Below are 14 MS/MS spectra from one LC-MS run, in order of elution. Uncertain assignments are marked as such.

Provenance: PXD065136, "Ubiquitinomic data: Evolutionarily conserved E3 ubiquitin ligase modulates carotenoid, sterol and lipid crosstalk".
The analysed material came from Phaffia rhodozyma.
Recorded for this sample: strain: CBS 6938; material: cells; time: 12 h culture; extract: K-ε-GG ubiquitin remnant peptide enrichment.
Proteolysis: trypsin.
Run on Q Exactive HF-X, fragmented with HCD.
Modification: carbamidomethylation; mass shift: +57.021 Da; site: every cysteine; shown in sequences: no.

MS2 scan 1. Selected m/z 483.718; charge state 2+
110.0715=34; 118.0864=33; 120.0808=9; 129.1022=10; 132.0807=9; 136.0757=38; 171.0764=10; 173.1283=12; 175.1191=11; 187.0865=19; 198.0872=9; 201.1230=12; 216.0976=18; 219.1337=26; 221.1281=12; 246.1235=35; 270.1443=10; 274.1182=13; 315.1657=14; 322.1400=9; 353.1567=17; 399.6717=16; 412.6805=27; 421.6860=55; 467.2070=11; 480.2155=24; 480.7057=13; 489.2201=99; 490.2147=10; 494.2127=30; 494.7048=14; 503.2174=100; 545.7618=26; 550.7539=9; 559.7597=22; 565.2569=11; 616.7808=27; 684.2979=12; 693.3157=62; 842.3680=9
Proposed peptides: {"SWGASSESR": 0.90}
Molecular formula: C39H59N13O16
Bond coverage: 3 of 8
Peak assignments:
- y1, 175.1191
- a2, 246.1235
- b2, 274.1182
- y5, 565.2569
- y7, 693.3157

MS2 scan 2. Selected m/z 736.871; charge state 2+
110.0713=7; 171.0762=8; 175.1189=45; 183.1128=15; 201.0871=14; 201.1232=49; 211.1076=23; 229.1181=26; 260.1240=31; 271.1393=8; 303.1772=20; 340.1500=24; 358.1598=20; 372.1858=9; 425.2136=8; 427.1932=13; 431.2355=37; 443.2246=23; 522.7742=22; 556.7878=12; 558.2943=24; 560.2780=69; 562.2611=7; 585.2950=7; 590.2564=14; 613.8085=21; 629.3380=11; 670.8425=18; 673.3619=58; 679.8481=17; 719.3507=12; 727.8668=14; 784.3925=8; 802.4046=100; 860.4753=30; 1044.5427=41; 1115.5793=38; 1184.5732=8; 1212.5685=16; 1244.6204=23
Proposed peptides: {"EVEAK[GG]EIEQQR": 0.99}
Molecular formula: C60H101N19O24
Bond coverage: 9 of 10
Peak assignments:
- y1, 175.1189
- int(EA), 201.0871
- a2, 201.1232
- b2-H2O, 211.1076
- b2, 229.1181
- y2, 303.1772
- b3-H2O, 340.1500
- b3, 358.1598
- int(K[GG]E), 372.1858
- int(EAK[GG]-H2O), 425.2136
- y3, 431.2355
- int(EAK[GG]), 443.2246
- y7²⁺, 522.7742
- y8²⁺, 558.2943
- y4, 560.2780
- y9-H2O²⁺, 613.8085
- y5, 673.3619
- precursor-H2O²⁺, 727.8668
- y6-H2O, 784.3925
- y6, 802.4046
- y7, 1044.5427
- y8, 1115.5793
- y9, 1244.6204

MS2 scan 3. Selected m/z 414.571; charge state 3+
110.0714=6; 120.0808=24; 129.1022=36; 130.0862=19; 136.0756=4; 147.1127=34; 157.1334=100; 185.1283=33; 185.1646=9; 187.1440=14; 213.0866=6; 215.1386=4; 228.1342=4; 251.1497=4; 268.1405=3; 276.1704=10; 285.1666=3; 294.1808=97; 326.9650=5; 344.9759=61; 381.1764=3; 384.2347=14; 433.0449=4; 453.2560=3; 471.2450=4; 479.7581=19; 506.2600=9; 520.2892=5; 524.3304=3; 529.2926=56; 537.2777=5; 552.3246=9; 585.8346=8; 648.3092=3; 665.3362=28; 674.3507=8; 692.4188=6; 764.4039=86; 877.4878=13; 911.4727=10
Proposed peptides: {"ALVQRPAPDFK": 0.99}
Molecular formula: C57H92N16O15
Bond coverage: 7 of 10
Peak assignments:
- imm(F), 120.0808
- y1-H2O, 129.1022
- y1-NH3, 130.0862
- y1, 147.1127
- a2, 157.1334
- b2, 185.1283
- int(PD), 213.0866
- int(VQ), 228.1342
- b5-NH3²⁺, 276.1704
- int(QR), 285.1666
- y2, 294.1808
- int(PAPD), 381.1764
- int(VQR), 384.2347
- int(QRPA), 453.2560
- y8-NH3²⁺, 471.2450
- y8²⁺, 479.7581
- y4, 506.2600
- y9-H2O²⁺, 520.2892
- y9²⁺, 529.2926
- y10²⁺, 585.8346
- y6, 674.3507

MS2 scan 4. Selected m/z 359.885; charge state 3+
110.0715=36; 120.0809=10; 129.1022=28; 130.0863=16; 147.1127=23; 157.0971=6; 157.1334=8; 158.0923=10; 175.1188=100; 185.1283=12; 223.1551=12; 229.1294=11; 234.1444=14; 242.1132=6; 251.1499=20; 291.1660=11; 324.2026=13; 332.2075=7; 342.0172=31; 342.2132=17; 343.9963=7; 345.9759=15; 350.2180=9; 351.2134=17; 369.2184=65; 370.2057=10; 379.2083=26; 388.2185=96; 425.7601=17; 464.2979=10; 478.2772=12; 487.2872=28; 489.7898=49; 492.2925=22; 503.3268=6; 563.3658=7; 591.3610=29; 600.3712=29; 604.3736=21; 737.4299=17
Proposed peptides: {"VGALHIVPGSK": 0.99}
Molecular formula: C49H84N14O13
Bond coverage: 10 of 10
Peak assignments:
- imm(H), 110.0715
- a2, 129.1022
- y1-NH3, 130.0863
- y1, 147.1127
- b2, 157.0971
- int(AL-CO), 157.1334
- int(AL), 185.1283
- int(LH-CO), 223.1551
- y2, 234.1444
- int(PGS), 242.1132
- int(LH), 251.1499
- y3, 291.1660
- int(HIV), 350.2180
- y7²⁺, 369.2184
- y4-H2O, 370.2057
- int(GALH), 379.2083
- y4, 388.2185
- y8²⁺, 425.7601
- b5, 478.2772
- y5, 487.2872
- y10²⁺, 489.7898
- a6, 563.3658
- b6, 591.3610
- y6, 600.3712
- y7, 737.4299

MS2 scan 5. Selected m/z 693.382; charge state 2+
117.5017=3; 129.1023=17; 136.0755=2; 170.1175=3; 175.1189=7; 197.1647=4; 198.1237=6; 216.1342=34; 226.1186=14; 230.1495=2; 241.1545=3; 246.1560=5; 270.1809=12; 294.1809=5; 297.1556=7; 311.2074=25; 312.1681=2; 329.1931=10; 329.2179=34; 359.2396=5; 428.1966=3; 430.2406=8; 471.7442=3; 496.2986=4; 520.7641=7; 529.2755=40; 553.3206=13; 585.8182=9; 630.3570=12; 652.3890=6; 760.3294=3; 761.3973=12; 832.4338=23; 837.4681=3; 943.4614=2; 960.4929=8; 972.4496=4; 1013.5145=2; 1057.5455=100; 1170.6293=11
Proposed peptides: {"SKLPQAMTVTPGR": 0.99}
Molecular formula: C59H104N18O18S
Bond coverage: 9 of 12
Peak assignments:
- y1, 175.1189
- b2-H2O, 198.1237
- b2, 216.1342
- int(PQ), 226.1186
- int(PQA), 297.1556
- b3-H2O, 311.2074
- y3-NH3, 312.1681
- y3, 329.1931
- b3, 329.2179
- int(PQAM), 428.1966
- y4, 430.2406
- y9-H2O²⁺, 471.7442
- y10-NH3²⁺, 520.7641
- y10²⁺, 529.2755
- y11²⁺, 585.8182
- y6, 630.3570
- y7, 761.3973
- y8, 832.4338
- y9-NH3, 943.4614
- y9, 960.4929
- y10, 1057.5455
- y11, 1170.6293

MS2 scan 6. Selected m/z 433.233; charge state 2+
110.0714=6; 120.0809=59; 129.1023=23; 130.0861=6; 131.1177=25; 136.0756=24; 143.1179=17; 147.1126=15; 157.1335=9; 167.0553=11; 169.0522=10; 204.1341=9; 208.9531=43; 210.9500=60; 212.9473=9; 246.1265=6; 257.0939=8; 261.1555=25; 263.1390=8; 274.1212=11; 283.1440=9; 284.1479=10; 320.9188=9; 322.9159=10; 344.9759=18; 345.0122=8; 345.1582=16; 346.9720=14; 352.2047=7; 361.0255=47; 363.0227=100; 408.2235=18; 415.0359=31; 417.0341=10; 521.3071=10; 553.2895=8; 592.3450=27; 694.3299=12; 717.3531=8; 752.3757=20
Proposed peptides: {"LCALFNK": 0.99}
Molecular formula: C39H64N10O10S
Bond coverage: 6 of 6
Peak assignments:
- imm(F), 120.0809
- y1-H2O, 129.1023
- y1-NH3, 130.0861
- y1, 147.1126
- a2, 246.1265
- y2, 261.1555
- b2, 274.1212
- b3, 345.1582
- y3, 408.2235
- y4, 521.3071
- y5, 592.3450
- y6, 752.3757

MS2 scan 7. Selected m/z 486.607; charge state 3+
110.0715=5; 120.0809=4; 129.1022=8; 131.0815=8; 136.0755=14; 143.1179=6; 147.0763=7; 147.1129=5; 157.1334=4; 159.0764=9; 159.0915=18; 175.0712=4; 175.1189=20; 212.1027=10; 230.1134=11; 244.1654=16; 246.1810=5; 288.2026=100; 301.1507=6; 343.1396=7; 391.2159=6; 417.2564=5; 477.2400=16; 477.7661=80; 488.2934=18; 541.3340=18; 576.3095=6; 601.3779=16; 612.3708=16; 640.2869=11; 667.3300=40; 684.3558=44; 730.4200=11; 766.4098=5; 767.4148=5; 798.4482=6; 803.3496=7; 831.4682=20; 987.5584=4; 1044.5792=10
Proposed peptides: {"ASAAIGGVTELAK[GG]R": 0.99}
Molecular formula: C61H108N20O21
Bond coverage: 11 of 13
Peak assignments:
- a2, 131.0815
- b2, 159.0764
- y1, 175.1189
- b3-H2O, 212.1027
- b3, 230.1134
- b4, 301.1507
- y2, 417.2564
- y3, 488.2934
- y4, 601.3779
- y5, 730.4200
- y6, 831.4682
- y8, 987.5584
- y9, 1044.5792

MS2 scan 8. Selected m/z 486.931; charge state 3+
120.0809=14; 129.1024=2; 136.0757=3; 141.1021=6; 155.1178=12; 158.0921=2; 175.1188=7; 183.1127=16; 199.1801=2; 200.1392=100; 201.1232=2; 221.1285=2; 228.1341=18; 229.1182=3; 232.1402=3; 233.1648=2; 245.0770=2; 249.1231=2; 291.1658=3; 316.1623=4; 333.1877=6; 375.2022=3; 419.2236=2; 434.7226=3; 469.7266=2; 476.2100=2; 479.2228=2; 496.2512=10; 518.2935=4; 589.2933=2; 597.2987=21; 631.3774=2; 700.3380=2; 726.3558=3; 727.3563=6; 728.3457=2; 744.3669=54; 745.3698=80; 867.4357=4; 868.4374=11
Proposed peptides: {"LDEVEK[GG]IVQSGK": 0.90}
Molecular formula: C62H107N17O23
Bond coverage: 5 of 11
Peak assignments:
- y1-H2O, 129.1024
- a2, 201.1232
- b2, 229.1182
- y3, 291.1658
- y4, 419.2236
- y5, 518.2935
- y6, 631.3774
Probable co-eluting peptide: NIFTYGTR [z=2] - y1 175.1188, b2 228.1341, y3 333.1877, b3 375.2022, y4 496.2512, y5 597.2987, y6 744.3669

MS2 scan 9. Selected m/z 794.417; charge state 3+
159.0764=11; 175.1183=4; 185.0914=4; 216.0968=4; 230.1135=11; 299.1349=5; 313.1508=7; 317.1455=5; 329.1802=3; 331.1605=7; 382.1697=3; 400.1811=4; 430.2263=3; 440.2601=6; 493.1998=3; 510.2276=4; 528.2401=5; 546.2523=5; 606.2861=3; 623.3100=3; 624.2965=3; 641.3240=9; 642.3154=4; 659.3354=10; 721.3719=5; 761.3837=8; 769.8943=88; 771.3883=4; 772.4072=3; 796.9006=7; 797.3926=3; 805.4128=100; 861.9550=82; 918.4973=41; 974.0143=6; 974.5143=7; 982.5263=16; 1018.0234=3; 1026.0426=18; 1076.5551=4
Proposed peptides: {"TGATSQLIAPSGQFANSGPRPAPR": 0.90}
Molecular formula: C102H165N33O33
Bond coverage: 11 of 23
Peak assignments:
- b2, 159.0764
- y1, 175.1183
- int(PS), 185.0914
- int(SQ), 216.0968
- b3, 230.1135
- int(TSQ-H2O), 299.1349
- b4-H2O, 313.1508
- int(TSQ), 317.1455
- int(SQL), 329.1802
- b4, 331.1605
- b5-H2O, 400.1811
- int(TSQL), 430.2263
- y4, 440.2601
- b6-H2O, 528.2401
- b6, 546.2523
- b7-H2O, 641.3240
- b7-NH3, 642.3154
- b7, 659.3354
- y14²⁺, 721.3719
- y15-NH3²⁺, 761.3837
- y15²⁺, 769.8943
- y16-NH3²⁺, 796.9006
- y16²⁺, 805.4128
- y17²⁺, 861.9550
- y18²⁺, 918.4973
- y19-NH3²⁺, 974.0143
- y19-NH3²⁺ M+1, 974.5143
- y19²⁺, 982.5263
- y20²⁺, 1026.0426

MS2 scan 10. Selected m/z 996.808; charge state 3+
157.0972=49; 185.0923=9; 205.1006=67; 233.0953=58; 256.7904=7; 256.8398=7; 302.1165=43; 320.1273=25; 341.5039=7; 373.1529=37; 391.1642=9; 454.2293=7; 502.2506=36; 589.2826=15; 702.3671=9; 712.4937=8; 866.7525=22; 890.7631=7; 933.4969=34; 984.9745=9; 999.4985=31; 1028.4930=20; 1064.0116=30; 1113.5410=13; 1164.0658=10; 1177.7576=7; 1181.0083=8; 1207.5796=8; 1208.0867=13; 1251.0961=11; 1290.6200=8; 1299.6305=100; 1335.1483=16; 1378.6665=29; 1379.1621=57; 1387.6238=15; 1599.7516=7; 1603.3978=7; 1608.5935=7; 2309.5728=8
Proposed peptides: {"TMSAPSSTVASGSGPSRDELAPAELSPEEK": 0.90}
Molecular formula: C123H202N34O50S
Bond coverage: 14 of 29
Peak assignments:
- int(PS-CO), 157.0972
- int(PS), 185.0923
- a2, 205.1006
- b2, 233.0953
- b3-H2O, 302.1165
- b3, 320.1273
- b4-H2O, 373.1529
- b4, 391.1642
- y4, 502.2506
- y5, 589.2826
- y6, 702.3671
- y19²⁺, 984.9745
- y9, 999.4985
- y20²⁺, 1028.4930
- y21²⁺, 1064.0116
- y22²⁺, 1113.5410
- y23²⁺, 1164.0658
- y24²⁺, 1207.5796
- y24²⁺ M+1, 1208.0867
- y25²⁺, 1251.0961
- y26-H2O²⁺, 1290.6200
- y26²⁺, 1299.6305
- y27²⁺, 1335.1483
- y28²⁺, 1378.6665
- y28²⁺ M+1, 1379.1621
- b16-H2O, 1387.6238

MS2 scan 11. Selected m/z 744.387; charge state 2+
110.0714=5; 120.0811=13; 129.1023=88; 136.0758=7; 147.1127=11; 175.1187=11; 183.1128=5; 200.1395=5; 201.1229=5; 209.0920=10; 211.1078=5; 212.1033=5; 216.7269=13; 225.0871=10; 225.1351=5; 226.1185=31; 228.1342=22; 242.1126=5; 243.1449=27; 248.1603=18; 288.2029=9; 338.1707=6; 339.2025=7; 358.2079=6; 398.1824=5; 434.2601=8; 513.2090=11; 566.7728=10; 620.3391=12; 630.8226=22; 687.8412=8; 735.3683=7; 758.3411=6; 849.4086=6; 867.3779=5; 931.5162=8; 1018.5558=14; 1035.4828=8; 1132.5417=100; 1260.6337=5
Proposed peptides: {"INKPWNDWSVTK": 0.99}
Molecular formula: C69H102N18O19
Bond coverage: 10 of 11
Peak assignments:
- y1-H2O, 129.1023
- y1, 147.1127
- int(VT-H2O), 183.1128
- a2, 200.1395
- int(VT), 201.1229
- b2-NH3, 211.1078
- b2, 228.1342
- int(NK), 243.1449
- y2, 248.1603
- b3-NH3, 339.2025
- int(PWN), 398.1824
- y4, 434.2601
- int(PWND), 513.2090
- y9²⁺, 566.7728
- y5, 620.3391
- y10²⁺, 630.8226
- y11²⁺, 687.8412
- y6, 735.3683
- y7, 849.4086
- y8, 1035.4828
- y9, 1132.5417
- y10, 1260.6337

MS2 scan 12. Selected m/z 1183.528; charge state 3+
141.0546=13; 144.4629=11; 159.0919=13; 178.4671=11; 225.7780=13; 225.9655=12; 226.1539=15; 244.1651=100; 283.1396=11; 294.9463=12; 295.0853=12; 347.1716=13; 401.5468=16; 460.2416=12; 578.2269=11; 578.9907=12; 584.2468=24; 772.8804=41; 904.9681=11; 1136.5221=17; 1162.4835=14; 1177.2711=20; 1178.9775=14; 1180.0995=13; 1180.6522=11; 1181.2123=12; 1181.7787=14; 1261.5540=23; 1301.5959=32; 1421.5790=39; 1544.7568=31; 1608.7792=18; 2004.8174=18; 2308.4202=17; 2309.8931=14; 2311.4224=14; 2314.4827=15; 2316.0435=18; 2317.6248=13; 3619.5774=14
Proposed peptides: {"AFQFTDEHGEVCPANWDPESNNSTIK[GG]TDPK": 0.60}
Peak assignments:
- imm(W), 159.0919
- y2-H2O, 226.1539
- y2, 244.1651
- int(PAN), 283.1396
- b3, 347.1716
- y4, 460.2416
- int(PANWD), 584.2468
- y13²⁺, 772.8804
- b10, 1162.4835
- b11, 1261.5540
- b12, 1421.5790
- y13, 1544.7568
- b17, 2004.8174

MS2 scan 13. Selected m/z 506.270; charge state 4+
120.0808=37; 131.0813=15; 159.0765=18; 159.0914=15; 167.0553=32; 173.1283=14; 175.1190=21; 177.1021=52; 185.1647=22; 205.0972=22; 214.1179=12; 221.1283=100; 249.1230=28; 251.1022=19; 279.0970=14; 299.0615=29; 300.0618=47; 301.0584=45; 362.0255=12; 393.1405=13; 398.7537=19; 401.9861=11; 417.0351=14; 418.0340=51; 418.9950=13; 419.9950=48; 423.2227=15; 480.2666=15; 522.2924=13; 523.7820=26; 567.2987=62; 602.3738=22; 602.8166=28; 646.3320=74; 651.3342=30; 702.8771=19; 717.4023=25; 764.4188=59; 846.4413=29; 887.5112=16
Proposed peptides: {"GFVNSLLSASSLEDGKK[GG]R": 0.60, "GFVNSLLSASSLEDGK[GG]KR": 0.40}
Peak assignments (top candidate):
- imm(F), 120.0808
- y1, 175.1190
- a2, 177.1021
- b2, 205.0972
- y7²⁺, 480.2666
- y8²⁺, 523.7820
- y9²⁺, 567.2987
- y4, 602.3738
- y10²⁺, 602.8166
- y11²⁺, 646.3320
- y12²⁺, 702.8771
- y5, 717.4023
- y6, 846.4413

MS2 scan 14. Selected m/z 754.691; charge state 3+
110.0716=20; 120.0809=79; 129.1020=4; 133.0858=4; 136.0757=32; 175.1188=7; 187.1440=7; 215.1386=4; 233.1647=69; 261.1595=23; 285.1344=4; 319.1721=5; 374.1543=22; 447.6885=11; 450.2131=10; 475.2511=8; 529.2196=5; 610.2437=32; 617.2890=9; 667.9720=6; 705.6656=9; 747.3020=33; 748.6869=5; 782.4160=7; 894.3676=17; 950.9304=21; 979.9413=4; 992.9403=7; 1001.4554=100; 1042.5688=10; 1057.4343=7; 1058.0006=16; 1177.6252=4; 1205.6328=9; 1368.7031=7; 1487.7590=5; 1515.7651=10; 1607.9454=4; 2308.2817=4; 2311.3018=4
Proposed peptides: {"FLTGIRPQEYYFHCMSGR": 0.99}
Molecular formula: C102H148N28O27S2
Bond coverage: 11 of 17
Peak assignments:
- imm(H), 110.0716
- imm(F), 120.0809
- imm(Y), 136.0757
- y1, 175.1188
- int(LT-CO), 187.1440
- int(LT), 215.1386
- a2, 233.1647
- b2, 261.1595
- int(FH), 285.1344
- y3, 319.1721
- y6²⁺, 374.1543
- y7²⁺, 447.6885
- y4, 450.2131
- y8²⁺, 529.2196
- y5, 610.2437
- y16³⁺, 667.9720
- y17³⁺, 705.6656
- y6, 747.3020
- precursor-H2O³⁺, 748.6869
- y7, 894.3676
- y15²⁺, 950.9304
- y16-NH3²⁺, 992.9403
- y16²⁺, 1001.4554
- b9, 1042.5688
- y8, 1057.4343
- y17²⁺, 1058.0006
- b10, 1205.6328
- b11, 1368.7031
- a12, 1487.7590
- b12, 1515.7651